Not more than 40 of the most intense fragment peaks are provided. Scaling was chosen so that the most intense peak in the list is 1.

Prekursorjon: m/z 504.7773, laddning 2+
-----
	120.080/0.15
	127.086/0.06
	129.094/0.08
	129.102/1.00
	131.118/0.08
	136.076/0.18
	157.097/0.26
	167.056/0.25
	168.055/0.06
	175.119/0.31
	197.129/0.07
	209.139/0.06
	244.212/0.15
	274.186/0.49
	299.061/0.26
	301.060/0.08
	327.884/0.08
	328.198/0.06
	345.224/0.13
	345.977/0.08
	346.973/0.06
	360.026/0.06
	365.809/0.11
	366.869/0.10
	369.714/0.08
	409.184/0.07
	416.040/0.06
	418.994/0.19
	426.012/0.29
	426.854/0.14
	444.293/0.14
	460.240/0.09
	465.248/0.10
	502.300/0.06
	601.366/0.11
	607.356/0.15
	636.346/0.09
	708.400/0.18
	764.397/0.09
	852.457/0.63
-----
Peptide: GVGSTYVGLR
How sure: 99%
Modified residues: none | Molecular formula: C44H73N13O14 | Precursor mass error: +0.1 ppm | Matched intensity: 46% | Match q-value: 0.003 | From protein: Uncharacterized protein (PTSG_05544, F2UBI3) | Position in protein: 1691-1700 | Taxon: Salpingoeca rosetta | Measured neutral mass: 1007.540 Da | Order not fixed by the main ion series: G1-V2, G3-S4, G8-L9
Peak identities:
175.119,y1
345.224,y3
444.293,y4
607.356,y5
708.400,y6
852.457,y8
157.097,b2
328.198,y3-NH3
129.102,a2
136.076,immonium Y

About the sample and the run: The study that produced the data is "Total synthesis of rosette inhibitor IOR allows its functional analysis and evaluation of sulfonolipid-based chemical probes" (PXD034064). Protease used: trypsin.